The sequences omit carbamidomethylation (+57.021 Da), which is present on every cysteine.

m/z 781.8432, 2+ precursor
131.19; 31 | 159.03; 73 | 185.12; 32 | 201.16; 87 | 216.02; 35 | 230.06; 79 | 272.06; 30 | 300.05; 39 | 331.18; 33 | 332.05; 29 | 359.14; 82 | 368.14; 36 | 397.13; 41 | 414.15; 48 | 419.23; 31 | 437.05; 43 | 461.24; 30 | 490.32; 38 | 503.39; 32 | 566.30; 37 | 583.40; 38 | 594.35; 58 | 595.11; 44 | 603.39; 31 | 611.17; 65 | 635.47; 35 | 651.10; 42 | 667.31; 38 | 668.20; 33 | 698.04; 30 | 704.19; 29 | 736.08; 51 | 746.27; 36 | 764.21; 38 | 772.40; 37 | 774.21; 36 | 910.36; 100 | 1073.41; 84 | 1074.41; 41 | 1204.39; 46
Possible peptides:
1. SAAEMYGSVTEHPSP | firm
Mods: none
Calculated monoisotopic mass: 1561.6719 Da
Precursor error: -0.0 ppm
Explained intensity: 37%
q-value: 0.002
Source protein: Heterogeneous nuclear ribonucleoproteins C1/C2 (HNRNPC, P07910)
Assigned peaks: b2+ (159.03) | b3+ (230.06) | y3+ (300.05) | b4+ (359.14) | y4+ (437.05) | y5+ (566.30) | y6+ (667.31) | y9+ (910.36) | y10+ (1073.41) | y10+ iso1 (1074.41) | y11+ (1204.39)

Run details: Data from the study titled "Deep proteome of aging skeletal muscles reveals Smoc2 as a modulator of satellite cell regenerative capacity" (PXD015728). Organism: Homo sapiens. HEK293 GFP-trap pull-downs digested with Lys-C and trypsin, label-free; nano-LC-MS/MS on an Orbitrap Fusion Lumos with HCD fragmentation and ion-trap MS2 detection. Protease: trypsin. These spectra were measured on Orbitrap Fusion Lumos. Low-resolution MS/MS; allow 0.5 m/z on fragment masses.